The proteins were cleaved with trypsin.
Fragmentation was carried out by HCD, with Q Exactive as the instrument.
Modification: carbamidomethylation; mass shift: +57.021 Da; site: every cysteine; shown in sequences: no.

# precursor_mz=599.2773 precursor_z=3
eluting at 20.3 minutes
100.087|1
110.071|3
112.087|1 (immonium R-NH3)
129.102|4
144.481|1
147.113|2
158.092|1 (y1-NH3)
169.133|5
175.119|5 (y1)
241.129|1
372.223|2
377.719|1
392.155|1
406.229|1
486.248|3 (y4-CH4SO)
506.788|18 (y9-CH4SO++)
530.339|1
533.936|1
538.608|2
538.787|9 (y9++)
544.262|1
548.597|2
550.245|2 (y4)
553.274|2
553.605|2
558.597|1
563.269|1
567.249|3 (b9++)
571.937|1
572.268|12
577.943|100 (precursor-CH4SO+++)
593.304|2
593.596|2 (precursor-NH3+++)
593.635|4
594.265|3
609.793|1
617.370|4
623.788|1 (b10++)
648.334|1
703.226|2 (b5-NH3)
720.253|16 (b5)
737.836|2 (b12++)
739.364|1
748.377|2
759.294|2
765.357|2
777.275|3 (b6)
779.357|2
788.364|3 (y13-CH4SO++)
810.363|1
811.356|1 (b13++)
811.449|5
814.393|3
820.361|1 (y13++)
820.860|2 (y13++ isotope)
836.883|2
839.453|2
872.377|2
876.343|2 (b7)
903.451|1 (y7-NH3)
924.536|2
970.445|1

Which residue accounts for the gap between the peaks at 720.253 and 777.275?
For a gap of 57.022, the match is glycine (G), with residue mass 57.021.

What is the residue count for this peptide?
14 amino acid residues.

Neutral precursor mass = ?
Multiplying (m/z − 1.00728) by 3 gives a neutral mass of 1794.810 Da.

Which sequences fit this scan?
#1 RCCQDGVTRLPMM[+15.9949]R: high
#2 RCCQDGVTRLPM[+15.9949]MR: very low
The peaks do not settle the modification site.

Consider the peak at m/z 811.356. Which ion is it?
Peak m/z 811.356 -> b13++: the first 13 residues (RCCQDGVTRLPMM), charge 2+.

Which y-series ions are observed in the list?
y1, y4, y9 and y13.

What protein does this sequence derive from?
Complement C4-A (C4A, P0C0L4), residues 701 to 714 (not unique: other genes encoding it, 1).

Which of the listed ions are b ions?
b5, b6, b7, b9, b10, b12 and b13.